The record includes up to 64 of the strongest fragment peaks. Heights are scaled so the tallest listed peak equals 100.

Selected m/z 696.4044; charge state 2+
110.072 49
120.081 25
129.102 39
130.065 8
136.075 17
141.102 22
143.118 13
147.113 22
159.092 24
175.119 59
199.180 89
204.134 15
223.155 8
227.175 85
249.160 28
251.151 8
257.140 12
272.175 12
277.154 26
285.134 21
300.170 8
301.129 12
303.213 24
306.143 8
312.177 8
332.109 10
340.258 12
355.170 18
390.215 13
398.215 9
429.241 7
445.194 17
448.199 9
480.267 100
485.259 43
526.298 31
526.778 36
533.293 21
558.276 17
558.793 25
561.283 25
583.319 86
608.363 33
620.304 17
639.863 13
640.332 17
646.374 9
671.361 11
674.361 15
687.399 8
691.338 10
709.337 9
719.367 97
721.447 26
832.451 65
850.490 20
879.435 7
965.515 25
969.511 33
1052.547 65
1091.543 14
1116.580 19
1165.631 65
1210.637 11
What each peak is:
480.267	y4
199.180	a2
583.319	y10^2+
227.175	b2
1052.547	y9
1165.631	y10
175.119	y1
110.072	imm. H
526.778	y9^2+
608.363	y5
721.447	y6
965.515	y8
850.490	y7
445.194	LSDE internal
639.863	y11^2+
340.258	b3
671.361	b6
332.109	SDE internal
312.177	y2
687.399	precursor-H2O^2+
Proposed peptides:
1. LILSDELKPAHR - high
Mods: none
Formula: C62H106N18O18
Monoisotopic mass: 1390.7932 Da
Share of listed intensity explained: 48%
Backbone bonds with an ion: 10 of 11
Protein: Phosphatidylinositol 4-kinase beta (PI4KB, Q9UBF8)
Taxon: Homo sapiens
Precursor neutral mass: 1390.794 Da

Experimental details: The sample was taken from Homo sapiens. Recorded for this sample: run type: fraction series; strain: MHCC97H; material: cells; health: hepatocellular carcinoma; method: Q Exactive, data-dependent LC-MS/MS; fraction: fraction 9. Fragmentation method: HCD.